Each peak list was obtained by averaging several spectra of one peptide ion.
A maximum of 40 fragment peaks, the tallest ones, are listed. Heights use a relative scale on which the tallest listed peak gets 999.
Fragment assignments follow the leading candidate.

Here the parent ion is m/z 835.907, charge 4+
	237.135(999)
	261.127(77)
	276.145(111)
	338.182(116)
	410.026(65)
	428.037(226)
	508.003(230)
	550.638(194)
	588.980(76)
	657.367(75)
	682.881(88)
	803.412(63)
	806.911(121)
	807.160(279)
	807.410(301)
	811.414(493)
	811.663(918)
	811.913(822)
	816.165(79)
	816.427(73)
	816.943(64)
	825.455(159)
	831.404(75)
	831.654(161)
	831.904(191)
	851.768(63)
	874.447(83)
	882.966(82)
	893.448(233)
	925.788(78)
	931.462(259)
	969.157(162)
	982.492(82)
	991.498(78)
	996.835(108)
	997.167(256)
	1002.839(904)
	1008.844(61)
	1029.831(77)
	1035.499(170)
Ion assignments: {"b2": 237.14, "parent-H3PO4^4+ iso1": 811.66, "parent-H3PO4^4+ iso2": 811.91, "parent-H3PO4^4+": 811.41, "y14^3+": 550.64, "parent-NH3^4+ iso1": 831.90, "y27^3+": 1035.50, "parent-NH3^4+": 831.65, "y14^2+": 825.46, "b3": 338.18, "y12^2+": 682.88, "y15-NH3^2+": 874.45, "y17-NH3^2+": 982.49, "y15^2+": 882.97, "y15^3+": 588.98, "parent-H2O^4+": 831.40, "y6": 657.37, "y14-NH3^2+": 816.94}
Leading candidate: HVTLNGS[+79.9663]EESIITDDERPFVAHRPSAVQR, 35% or HVTLNGSEES[+79.9663]IITDDERPFVAHRPSAVQR, 15% or another sequence or form, 50%
The fragments leave the site open.

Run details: organism=Escherichia coli. Ions fragmented via HCD.